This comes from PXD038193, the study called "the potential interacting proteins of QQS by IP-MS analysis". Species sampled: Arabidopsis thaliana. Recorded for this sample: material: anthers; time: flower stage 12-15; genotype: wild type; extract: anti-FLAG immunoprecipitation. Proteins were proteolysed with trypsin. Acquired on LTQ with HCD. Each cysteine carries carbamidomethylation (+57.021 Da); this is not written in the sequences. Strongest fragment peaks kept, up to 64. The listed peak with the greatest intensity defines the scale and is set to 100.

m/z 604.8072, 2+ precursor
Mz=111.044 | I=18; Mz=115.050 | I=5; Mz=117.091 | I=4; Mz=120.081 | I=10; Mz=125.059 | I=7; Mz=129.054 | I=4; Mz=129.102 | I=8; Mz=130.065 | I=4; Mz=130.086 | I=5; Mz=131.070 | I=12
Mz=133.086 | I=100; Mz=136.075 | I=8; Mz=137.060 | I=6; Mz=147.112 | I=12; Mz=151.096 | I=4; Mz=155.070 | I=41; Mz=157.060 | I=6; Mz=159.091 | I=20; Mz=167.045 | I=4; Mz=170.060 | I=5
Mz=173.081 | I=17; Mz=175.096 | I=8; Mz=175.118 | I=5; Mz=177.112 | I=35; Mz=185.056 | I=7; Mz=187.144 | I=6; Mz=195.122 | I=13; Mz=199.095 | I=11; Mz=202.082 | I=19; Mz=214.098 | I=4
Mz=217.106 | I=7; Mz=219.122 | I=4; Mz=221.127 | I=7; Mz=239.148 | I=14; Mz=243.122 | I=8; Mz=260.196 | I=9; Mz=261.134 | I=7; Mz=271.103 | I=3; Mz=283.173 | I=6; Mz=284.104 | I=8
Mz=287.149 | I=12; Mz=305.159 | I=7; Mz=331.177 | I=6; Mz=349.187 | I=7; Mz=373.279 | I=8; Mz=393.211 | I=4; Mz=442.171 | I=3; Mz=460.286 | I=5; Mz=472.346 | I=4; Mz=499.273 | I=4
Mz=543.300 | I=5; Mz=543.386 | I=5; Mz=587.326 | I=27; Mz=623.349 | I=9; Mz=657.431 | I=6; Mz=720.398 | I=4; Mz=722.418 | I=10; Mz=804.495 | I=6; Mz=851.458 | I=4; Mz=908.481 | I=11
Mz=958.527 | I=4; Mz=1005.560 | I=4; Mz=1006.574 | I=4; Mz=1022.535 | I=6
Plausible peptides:
- WNGEVYATIR - 0.90
Modified residues: none | Molecular formula: C55H81N15O16 | Bonds covered: 6 of 9 | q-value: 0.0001
Ion assignments:
imm(Y) 136.08
imm(W) 159.09
y1 175.12
b2-NH3 284.10
y4 460.29
y5 623.35
y6 722.42
y7 851.46
y8 908.48